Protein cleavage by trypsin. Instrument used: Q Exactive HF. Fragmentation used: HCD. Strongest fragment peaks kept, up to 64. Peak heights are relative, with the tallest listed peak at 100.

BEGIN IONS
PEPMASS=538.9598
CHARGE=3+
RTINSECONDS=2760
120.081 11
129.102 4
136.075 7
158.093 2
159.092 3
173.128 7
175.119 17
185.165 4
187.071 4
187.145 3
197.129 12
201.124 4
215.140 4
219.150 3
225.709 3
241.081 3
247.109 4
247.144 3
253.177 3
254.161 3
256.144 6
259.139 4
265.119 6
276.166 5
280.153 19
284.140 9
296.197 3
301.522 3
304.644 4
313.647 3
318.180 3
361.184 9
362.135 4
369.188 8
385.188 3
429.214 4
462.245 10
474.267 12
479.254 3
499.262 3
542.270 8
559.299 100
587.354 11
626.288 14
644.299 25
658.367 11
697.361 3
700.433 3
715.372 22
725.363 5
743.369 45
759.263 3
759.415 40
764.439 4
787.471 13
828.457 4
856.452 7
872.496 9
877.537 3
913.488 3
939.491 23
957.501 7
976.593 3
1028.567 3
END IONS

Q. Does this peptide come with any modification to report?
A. None.

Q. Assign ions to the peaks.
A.
mz,ion
175.119,y1 +R
276.166,y2 +T
462.245,y3 +W
559.299,y4 +P
280.153,y4^2
658.367,y5 +V
759.415,y6 +T
872.496,y7 +I
254.161,b2 +RP
369.188,b3 +D
644.299,b6 +STS
743.369,b7 +V
856.452,b8 +I
957.501,b9 +T
479.254,b9^2
158.093,y1-17
259.139,y2-17
542.270,y4-17
626.288,b6-18
313.647,b6-18^2
725.363,b7-18
939.491,b9-18
715.372,a7
828.457,a8
173.128,internal TV-28
187.145,internal IT-28
197.129,internal VP
201.124,internal TV
215.140,internal IT
256.144,internal PW-28
284.140,internal PW
385.188,internal PWT
159.092,Imm-W

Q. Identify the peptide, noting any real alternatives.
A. {"RPDSTSVITVPWTR": "99%"}

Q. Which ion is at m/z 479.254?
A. The annotation at m/z 479.254 is b9^2, which stands for the first 9 residues (RPDSTSVIT), charge 2+.

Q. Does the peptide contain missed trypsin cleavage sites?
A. No missed sites.

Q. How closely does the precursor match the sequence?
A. By calculation the m/z is 538.9581, which means an error of +3.1 ppm.